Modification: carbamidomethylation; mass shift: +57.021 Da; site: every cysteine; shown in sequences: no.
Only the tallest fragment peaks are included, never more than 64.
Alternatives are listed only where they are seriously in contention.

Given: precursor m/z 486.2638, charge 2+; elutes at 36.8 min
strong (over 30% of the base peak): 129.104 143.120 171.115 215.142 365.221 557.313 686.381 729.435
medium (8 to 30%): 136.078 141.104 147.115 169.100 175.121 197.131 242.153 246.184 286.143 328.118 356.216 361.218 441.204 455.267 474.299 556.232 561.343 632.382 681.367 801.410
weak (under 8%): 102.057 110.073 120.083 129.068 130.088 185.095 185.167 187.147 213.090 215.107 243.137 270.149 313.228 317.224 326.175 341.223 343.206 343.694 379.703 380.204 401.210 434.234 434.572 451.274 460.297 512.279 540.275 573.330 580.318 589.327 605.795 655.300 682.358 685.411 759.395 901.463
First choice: AVDPDIDVK - secure
Modifications: none; Molecular formula: C42H70N10O16; Calculated monoisotopic mass: 970.4971 Da; Mass error: +16.4 ppm; Explained intensity: 45%; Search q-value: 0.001; Observed mass: 970.513 Da; Stretches of unproven order: A1-V2, I6-D7
Peak assignments:
y1-H2O: 129.10
y1-NH3: 130.09
a2: 143.12
y1: 147.12
b2: 171.12
y2: 246.18
b3: 286.14
int(PDI): 326.18
int(DPD): 328.12
y3-H2O: 343.21
y6²⁺: 343.69
y7²⁺: 401.21
int(DPDI): 441.20
y4: 474.30
int(PDIDV): 540.28
y5: 589.33
y6: 686.38
y7: 801.41
Likely interfering peptide: EIPATVVSR/2 at m/z 486.29, with y1 175.12, b2 243.14, y4 460.30, b5 512.28, y5 561.34, y6 632.38, y7 729.44

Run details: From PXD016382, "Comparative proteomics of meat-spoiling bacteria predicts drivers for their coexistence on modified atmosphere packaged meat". Digestion was done with trypsin. Mass spectrometer Q Exactive HF-X, fragmentation HCD.